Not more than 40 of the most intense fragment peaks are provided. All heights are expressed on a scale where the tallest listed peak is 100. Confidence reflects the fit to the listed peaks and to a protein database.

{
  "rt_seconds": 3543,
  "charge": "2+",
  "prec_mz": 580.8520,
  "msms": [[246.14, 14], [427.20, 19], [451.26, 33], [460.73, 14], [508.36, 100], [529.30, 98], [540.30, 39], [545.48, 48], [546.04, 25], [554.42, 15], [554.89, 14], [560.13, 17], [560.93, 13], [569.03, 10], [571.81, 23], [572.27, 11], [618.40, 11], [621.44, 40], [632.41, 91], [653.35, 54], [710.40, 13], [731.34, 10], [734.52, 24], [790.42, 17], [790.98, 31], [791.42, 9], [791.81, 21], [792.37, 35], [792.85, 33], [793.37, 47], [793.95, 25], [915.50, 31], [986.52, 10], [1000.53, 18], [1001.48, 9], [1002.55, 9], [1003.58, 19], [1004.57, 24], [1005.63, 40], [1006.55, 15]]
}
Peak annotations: 246.14 [y2]; 529.30 [y5]; 571.81 [precursor-H2O^2]; 632.41 [b3]; 915.50 [b6]; 986.52 [b7]
Match: [+304.2071]-LTIAPDAR
Chance of being right: 45%
Close rivals: another sequence or form (55%)

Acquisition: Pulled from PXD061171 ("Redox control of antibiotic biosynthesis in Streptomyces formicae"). The sample derives from Streptomyces formicae. Sample details: material: whole-cell biomass; medium: SFM agar; time: 5 days growth. Enzymatic digestion was performed using trypsin. Measured on Orbitrap Eclipse (CID). Fragment m/z values are accurate only to about 0.5.